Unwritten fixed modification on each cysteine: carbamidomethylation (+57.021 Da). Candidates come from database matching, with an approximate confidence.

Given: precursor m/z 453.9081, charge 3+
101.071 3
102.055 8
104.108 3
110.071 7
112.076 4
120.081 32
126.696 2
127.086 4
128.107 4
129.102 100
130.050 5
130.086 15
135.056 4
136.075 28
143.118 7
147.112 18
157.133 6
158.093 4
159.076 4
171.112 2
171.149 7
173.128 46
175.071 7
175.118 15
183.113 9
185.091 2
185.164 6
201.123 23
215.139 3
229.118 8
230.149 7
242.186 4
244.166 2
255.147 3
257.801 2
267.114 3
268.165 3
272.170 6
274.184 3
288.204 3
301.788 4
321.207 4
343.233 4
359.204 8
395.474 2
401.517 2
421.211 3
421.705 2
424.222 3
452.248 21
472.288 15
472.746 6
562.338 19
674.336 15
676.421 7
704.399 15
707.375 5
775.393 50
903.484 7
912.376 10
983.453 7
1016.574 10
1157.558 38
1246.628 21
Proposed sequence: IDDIKTSDLSPR, 99%
Error: -1.2 ppm | Explained intensity: 28% | Bonds covered: 9 of 11 | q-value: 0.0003 | Measured neutral mass: 1358.702 Da | Stretches of unproven order: T6-D8
Fragment assignments: {"158.093": "y1-NH3", "175.118": "y1", "201.123": "a2", "229.118": "b2", "255.147": "y2-NH3", "272.170": "y2", "343.233": "internal IKT", "359.204": "y3", "452.248": "y8^2+", "472.288": "y4", "775.393": "y7", "903.484": "y8", "1016.574": "y9", "1246.628": "y11"}

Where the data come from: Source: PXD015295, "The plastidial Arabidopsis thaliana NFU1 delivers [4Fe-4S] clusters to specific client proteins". The specimen is from Arabidopsis thaliana. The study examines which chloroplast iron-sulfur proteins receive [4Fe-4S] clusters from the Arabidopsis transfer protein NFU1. Sample conditions: material: seedlings; time: 14 days; extract: anti-GFP co-immunoprecipitate. Protein cleavage by trypsin. Spectra were acquired on Q Exactive. Multiply charged fragments may be listed at their singly charged m/z, since the data were charge-deconvoluted.